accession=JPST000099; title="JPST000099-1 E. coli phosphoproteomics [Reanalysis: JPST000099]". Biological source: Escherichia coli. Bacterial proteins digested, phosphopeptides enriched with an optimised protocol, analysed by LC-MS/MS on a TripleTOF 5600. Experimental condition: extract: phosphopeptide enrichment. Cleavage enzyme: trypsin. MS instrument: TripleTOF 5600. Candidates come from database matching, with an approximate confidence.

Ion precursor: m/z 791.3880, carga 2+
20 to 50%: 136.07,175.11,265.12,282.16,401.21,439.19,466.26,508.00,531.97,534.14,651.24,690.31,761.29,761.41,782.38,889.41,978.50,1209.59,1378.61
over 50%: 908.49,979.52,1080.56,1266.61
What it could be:
* DSLGETAFNMLLDR: 0.90
Modifications: none | Molecular formula: C67H108N18O24S | Calculated monoisotopic mass: 1580.7505 Da | Mass error: +6.9 ppm | Share of listed intensity explained: 54% | Protein: HTH-type transcriptional repressor PurR (purR, P0ACP8) | Residues: 295-308 | Organism: Escherichia coli | Observed mass: 1580.761 Da | Order taken from the database: D1-L3, N9-R14
Ion assignments:
- 401.21: int. LGET
- 761.41: y(6)
- 782.38: parent-H2O^2
- 908.49: y(7)
- 979.52: y(8)
- 1080.56: y(9)
- 1209.59: y(10)
- 1266.61: y(11)